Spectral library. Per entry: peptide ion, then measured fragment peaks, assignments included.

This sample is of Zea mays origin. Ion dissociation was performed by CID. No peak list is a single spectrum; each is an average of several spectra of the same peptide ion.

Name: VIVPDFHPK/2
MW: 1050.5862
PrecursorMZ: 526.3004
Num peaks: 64
185.161 2 a2
213.084 3 internal PD
213.156 7 b2
231.090 4
235.104 4
241.076 4
244.164 4 y2
260.192 6
272.120 2
312.221 2 b3
331.227 6
356.102 5
360.147 3 internal PDF
370.682 14 y6^2+
374.127 3
381.218 6 y3
392.137 7
400.152 5 internal DFH
402.262 11
428.155 8
429.149 3
457.161 4
459.221 2 internal VPDF
463.169 5
464.178 2
469.211 20
470.209 5
475.176 3
498.210 7
503.167 6
506.218 5
513.293 5
528.283 17 y4
531.304 29
534.211 8
568.281 7
592.224 3
594.255 3 internal PDFHP
595.268 3
596.273 17
612.268 4
614.336 2
632.211 3
643.308 14 y5
678.371 25
685.234 3
689.358 3
703.248 4
706.386 3
711.335 2
711.461 3
722.346 3 y6-H2O
740.361 100 y6
748.425 4
763.432 6
775.389 5
793.398 30
803.392 3
821.410 8 y7-H2O
839.429 45 y7
842.441 2
862.495 4
922.439 8
952.510 7 y8
Conf.: almost certain

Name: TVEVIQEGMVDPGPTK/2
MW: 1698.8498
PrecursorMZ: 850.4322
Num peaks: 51
272.163 10
330.160 40 b3
346.208 6
402.232 15 y4
429.226 68 b4
432.194 6
435.231 17
499.279 100 y5
524.295 18 b5-H2O
542.310 44 b5
543.306 17 b5 13C
571.294 8
593.244 7
597.265 18
614.307 48 y6
670.367 22 b6
713.307 15
713.378 31 y7
750.363 18 y14^2+
781.391 18 b7-H2O
798.855 20
799.414 22 b7
818.858 10
830.394 21
832.387 20
840.404 53
841.323 9
841.384 35
844.413 27 y8
852.387 50
852.452 23
856.424 24 b8
877.422 13
901.429 69 y9
903.433 28
924.452 24
987.471 19 b9
1030.469 38 y10
1032.479 24
1047.548 8
1052.296 9
1086.534 10 b10
1141.494 4 y11-NH3
1154.531 5
1158.534 37 y11
1160.524 27
1201.561 11 b11
1271.612 14 y12
1272.619 24
1326.591 7
1371.665 9
Conf.: almost certain

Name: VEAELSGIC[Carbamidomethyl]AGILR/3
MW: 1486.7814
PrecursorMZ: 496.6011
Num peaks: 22
401.279 8 y3
426.190 11
458.300 31 y4
459.310 11 y4 13C
529.337 45 y5
542.274 8 b5
569.244 7
587.261 6
611.291 9 b6-H2O
647.338 9
658.330 6 a7
668.316 9 b7-H2O
672.336 9 y6-NH3
678.288 6
686.327 16 b7
689.369 100 y6
799.407 8 b8
803.450 7
806.426 6
859.468 7 y8
946.506 12 y9
1059.579 4 y10
Conf.: almost certain

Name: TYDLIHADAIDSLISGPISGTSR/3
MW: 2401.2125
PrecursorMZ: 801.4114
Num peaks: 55
391.169 13
420.213 7 y4
431.219 7 y9^2+
477.260 5
487.761 14 y10^2+
504.255 14
507.244 12 y5
546.228 5
557.777 6
564.241 14
576.325 5
603.321 23
614.790 10 b11^2+
617.333 13
620.317 7 y6
648.819 6
649.299 23 b12-H2O^2+
649.797 24 b12-H2O^2+ 13C
658.300 24 b12^2+
691.836 5
692.343 7
700.355 6 y7-NH3
700.846 10
701.347 12
705.837 24 b13-H2O^2+
714.841 18 b13^2+
717.379 67 y7
733.367 5
733.867 6
771.387 14 b14^2+
774.399 83 y8
814.902 18 b15^2+
843.420 6 b16^2+
843.914 7 b16^2+ 13C
852.497 4
861.432 100 y9
864.427 7
893.419 8
898.448 21
898.949 51 y18^2+
948.485 10 b18^2+
967.487 4
974.513 38 y10
1000.469 6 b9
1001.465 7 b9 13C
1005.527 7
1113.550 7 b10
1232.654 7
1233.668 7
1297.605 5 b12-H2O
1298.603 5 b12-H2O 13C
1315.591 6 b12
1316.597 7 b12 13C
1428.695 4 b13
1429.688 7 b13 13C
Conf.: almost certain